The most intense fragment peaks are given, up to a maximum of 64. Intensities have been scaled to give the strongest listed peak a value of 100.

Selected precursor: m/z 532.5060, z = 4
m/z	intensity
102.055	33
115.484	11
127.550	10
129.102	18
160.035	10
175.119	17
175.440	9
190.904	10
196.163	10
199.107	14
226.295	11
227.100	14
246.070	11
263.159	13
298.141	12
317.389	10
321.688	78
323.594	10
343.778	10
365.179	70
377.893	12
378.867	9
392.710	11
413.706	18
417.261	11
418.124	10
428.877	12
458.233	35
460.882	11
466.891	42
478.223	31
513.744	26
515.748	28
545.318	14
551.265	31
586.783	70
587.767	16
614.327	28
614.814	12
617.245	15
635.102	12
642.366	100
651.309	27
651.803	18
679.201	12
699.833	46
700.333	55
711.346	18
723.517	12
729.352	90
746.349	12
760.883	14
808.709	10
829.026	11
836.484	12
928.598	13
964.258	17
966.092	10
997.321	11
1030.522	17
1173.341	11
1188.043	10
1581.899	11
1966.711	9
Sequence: RKAEEDPEAADSGEPQNKR
Probability: 0.98
Not ruled out: nothing close
Chemical formula: C85H139N29O35 | Share of listed intensity explained: 66% | Bonds covered: 11 of 18 | Taxon: Homo sapiens | Observed mass: 2125.995 Da | Residues whose order the peaks leave open: R1-E5, S12-E14, N17-K18
Explained peaks:
102.055	33	Imm-E
115.484	11	none
127.550	10	none
129.102	18	none
160.035	10	none
175.119	17	y1
175.440	9	none
190.904	10	none
196.163	10	none
199.107	14	internal PE-CO
226.295	11	none
227.100	14	internal PE
246.070	11	none
263.159	13	none
298.141	12	internal PEA
317.389	10	none
321.688	78	y5++
323.594	10	none
343.778	10	none
365.179	70	b6++
377.893	12	none
378.867	9	none
392.710	11	none
413.706	18	b7++
417.261	11	y3
418.124	10	none
428.877	12	none
458.233	35	y8++
460.882	11	none
466.891	42	y13+++
478.223	31	b8++
513.744	26	b9++
515.748	28	y9++
545.318	14	y4
551.265	31	y10++
586.783	70	y11++
587.767	16	none
614.327	28	b5
614.814	12	none
617.245	15	none
635.102	12	none
642.366	100	y5
651.309	27	y12++
651.803	18	none
679.201	12	none
699.833	46	y13++
700.333	55	y13++ isotope
711.346	18	b6-H2O
723.517	12	none
729.352	90	b6
746.349	12	none
760.883	14	none
808.709	10	none
829.026	11	none
836.484	12	none
928.598	13	none
964.258	17	none
966.092	10	none
997.321	11	none
1030.522	17	none
1173.341	11	none
1188.043	10	none
1581.899	11	none
1966.711	9	none

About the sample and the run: Source species: Homo sapiens. Digestion protease: trypsin. Ion dissociation was performed by HCD.